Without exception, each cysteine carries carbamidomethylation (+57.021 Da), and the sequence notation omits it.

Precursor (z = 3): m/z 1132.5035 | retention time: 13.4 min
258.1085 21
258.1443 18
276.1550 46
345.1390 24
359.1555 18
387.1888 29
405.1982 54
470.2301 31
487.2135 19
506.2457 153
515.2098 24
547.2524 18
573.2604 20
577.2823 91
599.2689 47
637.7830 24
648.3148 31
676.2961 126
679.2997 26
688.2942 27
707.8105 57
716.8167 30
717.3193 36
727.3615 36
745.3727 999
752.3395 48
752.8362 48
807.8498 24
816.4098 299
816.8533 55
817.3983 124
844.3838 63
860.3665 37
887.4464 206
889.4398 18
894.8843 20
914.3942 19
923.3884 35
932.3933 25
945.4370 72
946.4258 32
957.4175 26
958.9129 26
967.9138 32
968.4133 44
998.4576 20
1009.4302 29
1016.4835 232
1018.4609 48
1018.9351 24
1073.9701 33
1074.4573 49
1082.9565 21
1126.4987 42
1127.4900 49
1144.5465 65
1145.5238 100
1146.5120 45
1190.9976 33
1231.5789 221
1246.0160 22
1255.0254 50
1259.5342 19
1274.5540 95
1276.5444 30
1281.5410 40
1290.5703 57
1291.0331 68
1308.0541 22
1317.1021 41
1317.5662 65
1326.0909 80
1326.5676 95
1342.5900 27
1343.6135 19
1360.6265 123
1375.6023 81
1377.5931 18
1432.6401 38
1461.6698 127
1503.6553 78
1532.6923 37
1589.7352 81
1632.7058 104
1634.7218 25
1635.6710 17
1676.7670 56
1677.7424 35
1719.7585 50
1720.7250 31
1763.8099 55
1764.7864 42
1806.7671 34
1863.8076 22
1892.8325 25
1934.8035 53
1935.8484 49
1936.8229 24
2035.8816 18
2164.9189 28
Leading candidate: KAAEM[+15.9949]EPATAEETGAESSGATESQEAAPAATEEK, likely; alternatively KSAEMEPATAEETGAESSGATESQEAAPAATEEK, unlikely
Another sequence also explains some of the peaks.
Neutral mass: 3394.489 Da
Explained peaks (best match):
- y2, 276.1550
- y3, 405.1982
- y4, 506.2457
- y5, 577.2823
- y6, 648.3148
- y7, 745.3727
- y8, 816.4098
- y9, 887.4464
- y11, 1144.5465
- y12, 1231.5789
- y13, 1360.6265
- y14, 1461.6698
- y15, 1532.6923
- y16, 1589.7352
- y17, 1676.7670
- y18, 1763.8099
- y19, 1892.8325
- y26 2+, 1276.5444
- b5, 547.2524
- b6, 676.2961
- b8, 844.3838
- b9, 945.4370
- b10, 1016.4835
- b11, 1145.5238
- b11 2+, 573.2604
- b12, 1274.5540
- b12 2+, 637.7830
- b13, 1375.6023
- b13 2+, 688.2942
- b14, 1432.6401
- b14 2+, 716.8167
- b15, 1503.6553
- b15 2+, 752.3395
- b16, 1632.7058
- b16 2+, 816.8533
- b17, 1719.7585
- b17 2+, 860.3665
- b18, 1806.7671
- b19, 1863.8076
- b19 2+, 932.3933
- b20, 1934.8035
- b20 2+, 967.9138
- b21, 2035.8816
- b21 2+, 1018.4609
- b22, 2164.9189
- b22 2+, 1082.9565
- b23 2+, 1126.4987
- b25 2+, 1255.0254
- b26 2+, 1290.5703
- b27 2+, 1326.0909
- y2-H2O, 258.1443
- y3-H2O, 387.1888
- y7-H2O, 727.3615
- y13-H2O, 1342.5900
- y13-NH3, 1343.6135
- b10-H2O, 998.4576
- b11-H2O, 1127.4900
- b13-H2O 2+, 679.2997
- b14-H2O 2+, 707.8105
- b16-H2O 2+, 807.8498
- b18-H2O 2+, 894.8843
- b19-H2O 2+, 923.3884
- b20-H2O 2+, 958.9129
- b21-H2O 2+, 1009.4302
- b22-H2O 2+, 1073.9701
- b22-NH3 2+, 1074.4573
- b25-H2O 2+, 1246.0160
- b26-H2O 2+, 1281.5410
- b27-NH3 2+, 1317.5662
- int. QE, 258.1085
- int. ESQ, 345.1390
- int. ETGA, 359.1555
- int. PATAEE, 599.2689
- b14 2+ M+1, 717.3193
- b15 2+ M+1, 752.8362
- b20 2+ M+1, 968.4133

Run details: Biological source: Myxococcus xanthus DK 1622. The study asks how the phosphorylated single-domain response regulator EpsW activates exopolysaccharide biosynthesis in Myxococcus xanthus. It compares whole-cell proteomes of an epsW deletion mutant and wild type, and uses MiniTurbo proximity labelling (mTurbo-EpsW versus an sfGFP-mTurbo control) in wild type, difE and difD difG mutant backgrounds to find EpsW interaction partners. Sample conditions: strain: DK1622 background; material: cells. Digestion enzyme: trypsin. How were the spectra acquired? On Orbitrap Exploris 480, using HCD.